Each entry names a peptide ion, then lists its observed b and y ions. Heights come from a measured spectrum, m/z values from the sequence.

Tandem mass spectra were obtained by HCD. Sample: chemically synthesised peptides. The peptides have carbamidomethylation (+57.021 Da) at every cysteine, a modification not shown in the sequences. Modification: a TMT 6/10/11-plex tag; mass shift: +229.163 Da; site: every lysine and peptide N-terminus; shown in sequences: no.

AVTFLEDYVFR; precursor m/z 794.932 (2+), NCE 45
<pre>
175.119:0.800 y1
301.207:1.000 b1
322.187:0.180 y2
400.276:0.560 b2
421.256:0.070 y3
501.323:0.580 b3
584.319:0.870 y4
648.392:0.520 b4
699.346:0.140 y5
761.476:0.240 b5
828.389:0.050 y6
890.518:0.110 b6
941.473:0.050 y7
1005.545:0.360 b7
1088.541:0.040 y8
1189.589:0.040 y9
</pre>

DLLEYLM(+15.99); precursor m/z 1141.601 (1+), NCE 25
<pre>
166.053:0.010 y1
279.137:0.030 y2
345.197:0.130 b1
442.201:0.030 y3
458.281:0.250 b2
571.365:0.460 b3
684.327:0.020 y5
700.408:0.950 b4
797.411:0.020 y6
863.471:0.970 b5
976.555:1.000 b6
</pre>

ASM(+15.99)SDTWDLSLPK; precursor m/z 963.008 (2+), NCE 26
<pre>
301.207:0.080 b1
376.276:0.120 y1
388.239:0.030 b2
473.328:1.000 y2
535.275:0.020 b3
586.413:0.110 y3
622.307:0.020 b4
673.445:0.130 y4
737.334:0.170 b5
786.529:0.320 y5
838.381:0.050 b6
1024.461:0.050 b7
1087.635:0.060 y7
1139.488:0.210 b8
1188.683:0.150 y8
1252.572:0.070 b9
1303.710:0.030 y9
1339.604:0.070 b10
1390.742:0.030 y10
1452.688:0.200 b11
1624.809:0.020 y12
</pre>

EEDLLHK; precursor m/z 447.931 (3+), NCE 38
<pre>
257.171:0.710 y2^2+
313.713:0.060 y3^2+
359.213:0.060 b1
370.255:0.020 y4^2+
376.276:0.700 y1
488.255:0.090 b2
513.335:0.490 y2
603.282:1.000 b3
626.419:0.040 y3
716.366:0.320 b4
829.450:0.090 b5
</pre>